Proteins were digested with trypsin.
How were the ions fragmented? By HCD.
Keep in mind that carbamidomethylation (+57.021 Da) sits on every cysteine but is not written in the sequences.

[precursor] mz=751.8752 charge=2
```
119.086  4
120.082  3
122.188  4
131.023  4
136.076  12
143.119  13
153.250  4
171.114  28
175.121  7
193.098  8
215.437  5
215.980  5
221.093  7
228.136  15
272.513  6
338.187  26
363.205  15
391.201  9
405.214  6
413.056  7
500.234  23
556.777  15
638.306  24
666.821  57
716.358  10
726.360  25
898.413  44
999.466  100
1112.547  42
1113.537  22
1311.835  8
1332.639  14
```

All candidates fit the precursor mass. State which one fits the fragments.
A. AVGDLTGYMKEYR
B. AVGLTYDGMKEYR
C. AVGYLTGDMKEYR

Choose C, AVGYLTGDMKEYR.

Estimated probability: 0.99
Ions assigned:
imm(Y)	136.076
a2+	143.119
b2+	171.114
y1+	175.121
int GY-CO	193.098
int GY	221.093
b3+	228.136
y2+	338.187
a4+	363.205
b4+	391.201
y8++	500.234
y9++	556.777
y10++	638.306
y11++	666.821
y12++	716.358
y5+	726.360
y7+	898.413
y8+	999.466
y9+	1112.547
y11+	1332.639